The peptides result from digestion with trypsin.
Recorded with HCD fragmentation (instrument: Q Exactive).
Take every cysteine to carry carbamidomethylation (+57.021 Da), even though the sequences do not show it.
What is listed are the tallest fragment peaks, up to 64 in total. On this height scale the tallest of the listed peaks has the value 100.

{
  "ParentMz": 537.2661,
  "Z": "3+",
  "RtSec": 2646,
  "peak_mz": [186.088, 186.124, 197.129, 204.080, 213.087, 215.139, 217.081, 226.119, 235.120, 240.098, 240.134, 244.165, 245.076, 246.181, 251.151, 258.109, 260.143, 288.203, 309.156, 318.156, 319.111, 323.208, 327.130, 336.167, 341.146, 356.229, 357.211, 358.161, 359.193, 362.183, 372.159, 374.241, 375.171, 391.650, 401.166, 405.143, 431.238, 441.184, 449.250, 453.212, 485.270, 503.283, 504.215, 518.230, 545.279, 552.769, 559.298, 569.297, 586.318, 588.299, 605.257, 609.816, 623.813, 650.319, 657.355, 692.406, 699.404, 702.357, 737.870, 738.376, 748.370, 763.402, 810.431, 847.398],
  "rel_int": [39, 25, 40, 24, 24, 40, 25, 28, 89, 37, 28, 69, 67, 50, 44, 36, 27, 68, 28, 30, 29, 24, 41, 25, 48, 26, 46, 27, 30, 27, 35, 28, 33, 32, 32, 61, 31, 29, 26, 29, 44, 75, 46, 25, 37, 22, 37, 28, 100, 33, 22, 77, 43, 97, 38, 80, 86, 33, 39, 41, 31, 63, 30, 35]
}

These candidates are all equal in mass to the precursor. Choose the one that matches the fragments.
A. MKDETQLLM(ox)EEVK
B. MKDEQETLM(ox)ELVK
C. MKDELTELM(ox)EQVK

C.

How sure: 99%
Fragment annotation: 586.318 y5-CH4SO; 650.319 y5; 699.404 y6-CH4SO; 503.283 y4; 763.402 y6; 405.143 int. M(ox)EQ; 246.181 y2; 504.215 b4; 357.211 y3-NH3; 485.270 y4-H2O; 545.279 y9-NH3^2+; 847.398 b7; 375.171 b3; 309.156 b5^2+; 374.241 y3; 260.143 b2; 358.161 int. DEL; 356.229 y3-H2O; 518.230 int. LM(ox)EQ